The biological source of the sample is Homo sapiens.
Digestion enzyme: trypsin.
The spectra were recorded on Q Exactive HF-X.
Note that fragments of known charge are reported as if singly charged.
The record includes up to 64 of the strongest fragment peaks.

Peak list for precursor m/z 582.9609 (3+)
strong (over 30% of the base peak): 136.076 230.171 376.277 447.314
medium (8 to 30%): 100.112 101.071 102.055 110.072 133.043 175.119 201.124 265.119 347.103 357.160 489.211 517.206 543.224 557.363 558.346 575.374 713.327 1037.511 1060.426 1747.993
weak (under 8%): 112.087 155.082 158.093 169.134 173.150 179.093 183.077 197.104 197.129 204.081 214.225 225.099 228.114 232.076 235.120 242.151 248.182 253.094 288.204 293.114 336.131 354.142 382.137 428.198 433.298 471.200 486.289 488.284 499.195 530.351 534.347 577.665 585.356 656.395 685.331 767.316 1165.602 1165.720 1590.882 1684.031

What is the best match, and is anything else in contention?
YESHPVC(+57.02)ADLQAK(+229.16) (confidence 0.99)

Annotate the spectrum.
{"376.277": "y1 +K(+229.16)", "447.314": "y2 +A", "575.374": "y3 +Q", "293.114": "b2 +YE", "517.206": "b4 +SH", "713.327": "b6 +PV", "557.363": "y3-H2O", "558.346": "y3-NH3", "499.195": "b4-H2O", "265.119": "a2", "489.211": "a4", "685.331": "a6", "169.134": "int. PV-CO", "197.104": "int. SH-CO", "197.129": "int. PV", "204.081": "int. C(+57.02)A-CO", "225.099": "int. SH", "232.076": "int. C(+57.02)A", "235.120": "int. HP", "242.151": "int. LQ", "336.131": "int. ESH-H2O", "347.103": "int. C(+57.02)AD", "354.142": "int. ESH", "357.160": "int. PVC(+57.02)", "428.198": "int. PVC(+57.02)A", "543.224": "int. PVC(+57.02)AD", "101.071": "Q immonium", "102.055": "E immonium", "110.072": "H immonium", "133.043": "C(cam) immonium", "136.076": "Y immonium", "230.171": "intact tag"}

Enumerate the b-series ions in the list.
b2, b4 and b6.

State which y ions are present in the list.
y1, y2 and y3.

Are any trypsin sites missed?
No missed cleavages.

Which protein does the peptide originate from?
MICOS complex subunit MIC19 (CHCHD3, Q9NX63), residues 177 to 189.